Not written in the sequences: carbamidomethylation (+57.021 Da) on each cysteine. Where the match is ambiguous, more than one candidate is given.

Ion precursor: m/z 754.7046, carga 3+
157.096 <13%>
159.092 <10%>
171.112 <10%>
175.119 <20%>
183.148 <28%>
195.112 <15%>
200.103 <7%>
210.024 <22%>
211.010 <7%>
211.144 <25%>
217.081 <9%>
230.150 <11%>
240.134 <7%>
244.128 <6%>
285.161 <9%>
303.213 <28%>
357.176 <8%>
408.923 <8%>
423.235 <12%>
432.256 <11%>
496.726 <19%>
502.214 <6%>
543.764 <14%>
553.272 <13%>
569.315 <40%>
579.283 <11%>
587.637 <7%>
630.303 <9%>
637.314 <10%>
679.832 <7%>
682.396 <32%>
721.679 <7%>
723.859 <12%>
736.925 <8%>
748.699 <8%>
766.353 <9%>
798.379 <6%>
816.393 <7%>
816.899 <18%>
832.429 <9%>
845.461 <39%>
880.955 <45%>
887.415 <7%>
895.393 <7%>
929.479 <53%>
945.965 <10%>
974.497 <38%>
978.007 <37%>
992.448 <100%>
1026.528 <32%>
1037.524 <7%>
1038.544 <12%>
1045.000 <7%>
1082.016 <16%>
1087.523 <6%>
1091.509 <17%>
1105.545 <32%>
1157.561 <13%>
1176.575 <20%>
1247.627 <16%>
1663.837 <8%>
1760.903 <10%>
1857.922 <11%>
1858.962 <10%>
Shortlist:
1. VGSEEKWAQAAMEYLHEKR | confident
Calculated mass: 2261.0899 Da
Mass error: +0.9 ppm
Bonds covered: 17 of 18
Measured neutral mass: 2261.092 Da
Assigned peaks: 157.096 b2 | 159.092 imm W | 175.119 y1 | 200.103 int AQ | 217.081 int SE | 244.128 b3 | 285.161 y4++ | 303.213 y2 | 423.235 y6++ | 432.256 y3 | 502.214 b5 | 543.764 b10++ | 553.272 y8++ | 569.315 y4 | 579.283 b11++ | 630.303 b6 | 679.832 y11-NH3++ | 682.396 y5 | 721.679 y18+++ | 723.859 y12++ | 748.699 precursor-H2O+++ | 798.379 b7-H2O | 816.393 b7 | 816.899 y13++ | 845.461 y6 | 880.955 y14++ | 887.415 b8 | 974.497 y7 | 1045.000 y17-NH3++ | 1082.016 y18++ | 1087.523 y8-H2O | 1105.545 y8 | 1157.561 b11 | 1176.575 y9 | 1247.627 y10 | 1760.903 y14
Probable second peptide in the scan: IPPPPPPVFTKVPEEAYMPR [z=3] - 211.144 b2 | 637.314 y5 | 766.353 y6 | 895.393 y7 | 992.448 y8

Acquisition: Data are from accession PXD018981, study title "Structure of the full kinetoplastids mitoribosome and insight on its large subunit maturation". The study's record names Leishmania tarentolae and Trypanosoma cruzi cruzi. Proteolysis was carried out with trypsin. The mass spectrometer was Q Exactive.